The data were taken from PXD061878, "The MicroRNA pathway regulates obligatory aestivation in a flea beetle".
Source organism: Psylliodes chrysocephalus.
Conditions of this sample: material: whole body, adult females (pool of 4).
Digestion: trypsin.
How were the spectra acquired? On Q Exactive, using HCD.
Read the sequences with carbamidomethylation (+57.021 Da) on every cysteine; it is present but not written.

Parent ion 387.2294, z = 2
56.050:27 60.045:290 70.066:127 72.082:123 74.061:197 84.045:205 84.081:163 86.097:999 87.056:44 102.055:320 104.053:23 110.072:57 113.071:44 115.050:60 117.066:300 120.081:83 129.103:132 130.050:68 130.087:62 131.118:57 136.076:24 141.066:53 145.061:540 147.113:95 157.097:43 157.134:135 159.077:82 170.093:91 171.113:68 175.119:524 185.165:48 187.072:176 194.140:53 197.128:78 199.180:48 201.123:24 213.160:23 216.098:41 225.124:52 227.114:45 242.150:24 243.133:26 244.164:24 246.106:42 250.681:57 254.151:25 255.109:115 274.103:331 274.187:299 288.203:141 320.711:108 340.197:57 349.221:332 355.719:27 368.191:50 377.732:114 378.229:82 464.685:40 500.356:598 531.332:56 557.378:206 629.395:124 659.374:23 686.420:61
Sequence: SGELLVR (0.90)
Calculated mass: 772.4443 Da; Mass error: -0.1 ppm; Backbone bonds with an ion: 5 of 6; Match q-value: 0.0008; Neutral mass: 772.444 Da; Order not shown by the fragments: none
Peak labels:
56.050 27 unknown
60.045 290 a1
70.066 127 unknown
72.082 123 V immonium
74.061 197 unknown
84.045 205 E-18 immonium
84.081 163 unknown
86.097 999 L/I immonium
87.056 44 unknown
102.055 320 E immonium
104.053 23 unknown
110.072 57 unknown
113.071 44 unknown
115.050 60 unknown
117.066 300 a2
120.081 83 unknown
129.103 132 unknown
130.050 68 unknown
130.087 62 unknown
131.118 57 unknown
136.076 24 unknown
141.066 53 unknown
145.061 540 b2
147.113 95 unknown
157.097 43 unknown
157.134 135 unknown
159.077 82 internal GE-28
170.093 91 unknown
171.113 68 unknown
175.119 524 y1
185.165 48 internal LV-28
187.072 176 internal GE
194.140 53 unknown
197.128 78 unknown
199.180 48 unknown
201.123 24 unknown
213.160 23 internal LV
216.098 41 unknown
225.124 52 internal EL-18
227.114 45 unknown
242.150 24 unknown
243.133 26 internal EL
244.164 24 unknown
246.106 42 a3
250.681 57 y4^2
254.151 25 unknown
255.109 115 unknown
274.103 331 b3
274.187 299 y2
288.203 141 unknown
320.711 108 unknown
340.197 57 unknown
349.221 332 unknown
355.719 27 unknown
368.191 50 unknown
377.732 114 unknown
378.229 82 parent-18^2
464.685 40 unknown
500.356 598 y4
531.332 56 unknown
557.378 206 unknown
629.395 124 y5
659.374 23 unknown
686.420 61 y6